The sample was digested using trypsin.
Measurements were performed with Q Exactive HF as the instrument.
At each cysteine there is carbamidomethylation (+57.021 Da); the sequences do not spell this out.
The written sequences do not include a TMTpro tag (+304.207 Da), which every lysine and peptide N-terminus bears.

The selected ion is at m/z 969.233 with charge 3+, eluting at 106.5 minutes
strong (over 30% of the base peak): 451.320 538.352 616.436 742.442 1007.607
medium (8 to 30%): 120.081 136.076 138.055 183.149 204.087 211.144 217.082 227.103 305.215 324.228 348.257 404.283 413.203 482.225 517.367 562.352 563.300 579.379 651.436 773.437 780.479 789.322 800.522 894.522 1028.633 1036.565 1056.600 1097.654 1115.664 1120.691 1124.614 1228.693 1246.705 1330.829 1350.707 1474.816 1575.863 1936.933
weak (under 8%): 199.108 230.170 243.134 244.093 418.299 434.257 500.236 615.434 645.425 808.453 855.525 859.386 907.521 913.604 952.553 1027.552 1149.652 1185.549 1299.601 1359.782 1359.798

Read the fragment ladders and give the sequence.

Neutral mass 2904.677 Da (precursor m/z 969.233, 3+).

y series from the C-terminal end, starting value H2O + H+ (19.018):
y1 451.320: +432.302 = K(+304.21)
y2 538.352: +87.032 = S
y3 651.436: +113.084 = L/I
y4 780.479: +129.043 = E
y5 894.522: +114.043 = N
y6 1007.607: +113.085 = L/I
y7 1120.691: +113.084 = L/I
y9 1330.829: +210.138 = possibly L/I + P
Between the last y ion and the whole peptide (MH+): 1574.86 = a stretch that the mass alone does not identify

b series, read from the N-terminus, starting from a proton (1.007):
b1 404.283: +403.276 = V with the terminal +304.21
b2 517.367: +113.084 = L/I
b3 616.436: +99.069 = V
b5 800.522: +184.086 = possibly P + S
b6 913.604: +113.082 = L/I
b7 1028.633: +115.029 = D
b8 1115.664: +87.031 = S
b9 1246.705: +131.041 = M
b10 1359.782: +113.077 = L/I
b11 1474.816: +115.034 = D
b12 1575.863: +101.047 = T

Partial sequence: VLV<gap 184.086>LDSMLDT<gap 210.138>LLNELSK. L is written for L/I.

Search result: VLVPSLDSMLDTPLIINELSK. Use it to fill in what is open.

The gap of 184.086 is PS, calculated 184.085.
The gap of 210.138 is PL, calculated 210.137.
Peptide mass: 2904.674 Da (calculated).

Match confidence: 0.99
Peaks accounted for: 183.15 PL-28 internal, 199.11 TP internal, 211.14 PL internal, 217.08 DT internal, 243.13 EL internal, 244.09 NE internal, 305.22 cleaved tag, 324.23 PLI internal, 404.28 b1, 413.20 PSLD internal, 451.32 y1, 500.24 PSLDS internal, 517.37 b2, 538.35 y2, 616.44 b3, 651.44 y3, 780.48 y4, 800.52 b5, 894.52 y5, 913.60 b6, 1007.61 y6, 1028.63 b7, 1097.65 b8-18, 1115.66 b8, 1120.69 y7, 1228.69 b9-18, 1246.71 b9, 1330.83 y9, 1359.78 b10, 1474.82 b11, 1575.86 b12